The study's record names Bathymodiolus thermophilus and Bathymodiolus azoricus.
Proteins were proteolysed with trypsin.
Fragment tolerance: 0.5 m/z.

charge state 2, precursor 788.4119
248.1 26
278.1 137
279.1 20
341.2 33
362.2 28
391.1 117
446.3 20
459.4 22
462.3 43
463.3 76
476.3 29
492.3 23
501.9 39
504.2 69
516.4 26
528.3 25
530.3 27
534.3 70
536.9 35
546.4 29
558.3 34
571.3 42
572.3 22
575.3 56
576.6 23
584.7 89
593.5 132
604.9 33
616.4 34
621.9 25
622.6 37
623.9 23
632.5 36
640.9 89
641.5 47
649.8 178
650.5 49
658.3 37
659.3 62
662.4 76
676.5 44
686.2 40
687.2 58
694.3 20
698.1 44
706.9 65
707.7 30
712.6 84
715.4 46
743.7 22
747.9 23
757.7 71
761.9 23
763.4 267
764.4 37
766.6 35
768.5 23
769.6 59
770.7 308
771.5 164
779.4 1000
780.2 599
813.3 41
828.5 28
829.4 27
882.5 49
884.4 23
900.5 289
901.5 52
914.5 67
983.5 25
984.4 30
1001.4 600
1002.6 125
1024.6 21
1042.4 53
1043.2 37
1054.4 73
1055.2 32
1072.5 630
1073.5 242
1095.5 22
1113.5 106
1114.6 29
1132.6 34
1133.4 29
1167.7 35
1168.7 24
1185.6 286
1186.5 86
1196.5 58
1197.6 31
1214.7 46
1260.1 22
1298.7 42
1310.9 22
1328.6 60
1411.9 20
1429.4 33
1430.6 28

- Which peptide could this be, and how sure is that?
  YNIIATHTQATNTK, firm

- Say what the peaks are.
  248.1 y2 | 278.1 b2 | 362.2 y3 | 391.1 b3 | 446.3 y4-NH3 | 463.3 y4 | 476.3 a4 | 504.2 b4 | 534.3 y5 | 558.3 b5-NH3 | 575.3 b5 | 593.5 y11(2+) | 640.9 y12-H2O(2+) | 649.8 y12(2+) | 658.3 b6-H2O | 659.3 b6-NH3 | 662.4 y6 | 763.4 y7 | 764.4 y7 13C | 779.4 parent-H2O(2+) | 813.3 b7 | 882.5 y8-H2O | 900.5 y8 | 901.5 y8 13C | 914.5 b8 | 983.5 y9-H2O | 984.4 y9-NH3 | 1001.4 y9 | 1002.6 y9 13C | 1024.6 b9-H2O | 1042.4 b9 | 1043.2 b9 13C | 1054.4 y10-H2O | 1055.2 y10-H2O 13C | 1072.5 y10 | 1073.5 y10 13C | 1095.5 b10-H2O | 1113.5 b10 | 1114.6 b10 13C | 1167.7 y11-H2O | 1168.7 y11-H2O 13C | 1185.6 y11 | 1186.5 y11 13C | 1196.5 b11-H2O | 1214.7 b11 | 1298.7 y12 | 1328.6 b12

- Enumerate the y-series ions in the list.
  y2, y3, y4, y5, y6, y7, y8, y9, y10, y11 and y12.

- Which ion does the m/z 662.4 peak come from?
  At m/z 662.4 the ion is y6, which denotes the last 6 residues (QATNTK), charge 1+.

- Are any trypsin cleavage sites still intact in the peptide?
  None.